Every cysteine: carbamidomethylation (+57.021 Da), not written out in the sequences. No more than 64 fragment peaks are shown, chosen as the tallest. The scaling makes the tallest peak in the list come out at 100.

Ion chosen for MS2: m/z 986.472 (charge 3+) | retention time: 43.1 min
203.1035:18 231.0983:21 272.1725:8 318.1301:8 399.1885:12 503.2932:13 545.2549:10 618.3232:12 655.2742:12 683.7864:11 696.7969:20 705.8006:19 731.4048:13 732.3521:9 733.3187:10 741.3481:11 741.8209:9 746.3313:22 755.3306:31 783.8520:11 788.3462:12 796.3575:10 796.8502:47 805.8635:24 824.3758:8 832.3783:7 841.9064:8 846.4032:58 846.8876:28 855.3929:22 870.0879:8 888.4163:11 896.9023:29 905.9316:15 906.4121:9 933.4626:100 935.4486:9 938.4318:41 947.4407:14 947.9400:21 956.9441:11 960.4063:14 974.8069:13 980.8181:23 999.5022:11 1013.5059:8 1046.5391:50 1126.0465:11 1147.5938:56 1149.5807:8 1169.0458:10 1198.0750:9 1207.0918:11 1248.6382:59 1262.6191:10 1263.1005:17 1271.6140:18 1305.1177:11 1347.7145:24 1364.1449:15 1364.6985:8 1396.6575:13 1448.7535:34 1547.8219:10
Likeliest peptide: TESVQYDHPN(deam)HTVTVTTISDLDLSGAR, 95%
Share of listed intensity explained: 69%
Protein: Nucleolar protein 12 (NOL12, Q9UGY1)
Protein positions: 93-119
Residues the ladder does not order: T1-E2, V4-Q5, Y6-H8, P9-H11, S19-D20, L23-R27
Marked peaks:
933.4626 y9
1248.6382 y12
1147.5938 y11
1046.5391 y10
796.8502 b14-H2O++
1448.7535 y14
755.3306 b13++
896.9023 b16-H2O++
846.8876 b15-NH3++
1347.7145 y13
805.8635 b14++
980.8181 p-NH3+++
855.3929 b15++
746.3313 b13-H2O++
231.0983 b2
947.9400 b17-NH3++
696.7969 b12-H2O++
705.8006 b12++
203.1035 a2
905.9316 b16++
1364.1449 y25++
960.4063 b8
947.4407 b17-H2O++
731.4048 y7
503.2932 y5
618.3232 y6
399.1885 b4-H2O
655.2742 b11++
1207.0918 y22++
999.5022 y19++
1547.8219 y15
1262.6191 y23-NH3++
545.2549 b5
1198.0750 y22-H2O++
318.1301 b3

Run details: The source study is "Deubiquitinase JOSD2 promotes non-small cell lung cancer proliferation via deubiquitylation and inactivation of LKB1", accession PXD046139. The sample analysed here came from Homo sapiens. Sample conditions: material: cell lysate affinity pull-down. Digestion enzyme: trypsin. MS/MS on Q Exactive Plus, fragmentation by HCD.